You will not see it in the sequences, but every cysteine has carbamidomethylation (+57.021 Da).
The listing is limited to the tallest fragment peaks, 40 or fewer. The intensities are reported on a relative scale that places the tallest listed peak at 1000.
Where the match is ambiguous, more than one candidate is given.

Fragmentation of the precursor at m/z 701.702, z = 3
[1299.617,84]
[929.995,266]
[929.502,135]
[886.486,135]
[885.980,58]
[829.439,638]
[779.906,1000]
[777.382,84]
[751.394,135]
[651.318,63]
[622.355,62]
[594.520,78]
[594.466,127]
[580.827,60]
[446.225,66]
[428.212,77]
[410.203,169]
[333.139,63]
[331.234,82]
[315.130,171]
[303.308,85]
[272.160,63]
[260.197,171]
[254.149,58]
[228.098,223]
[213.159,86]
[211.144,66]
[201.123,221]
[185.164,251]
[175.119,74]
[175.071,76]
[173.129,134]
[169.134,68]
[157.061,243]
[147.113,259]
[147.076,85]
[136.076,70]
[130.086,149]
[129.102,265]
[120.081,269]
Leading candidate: SSASLVGEEGETLREQVAIK
Confidence: 0.99
PTMs: none; Explained intensity: 78%; Precursor neutral mass: 2102.084 Da; Order taken from the database: G10-V17
Assigned peaks:
y1	147.11
y2	260.20
y3	331.23
y11++	622.36
y13++	751.39
y14++	779.91
y15++	829.44
y16++	885.98
y17++	929.50
b2	175.07
b4	333.14
b5	446.23
y1-H2O	129.10
y1-NH3	130.09
b2-H2O	157.06
b3-H2O	228.10
b4-H2O	315.13
b5-H2O	428.21
a2	147.08
internal-SL-CO	173.13
internal-LV-CO	185.16
internal-SL	201.12
internal-LV	213.16
internal-ASL-H2O	254.15
internal-ASL	272.16
y17++ isotope	930.00

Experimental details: Proteolytic enzyme: trypsin. Which instrument? Q Exactive HF.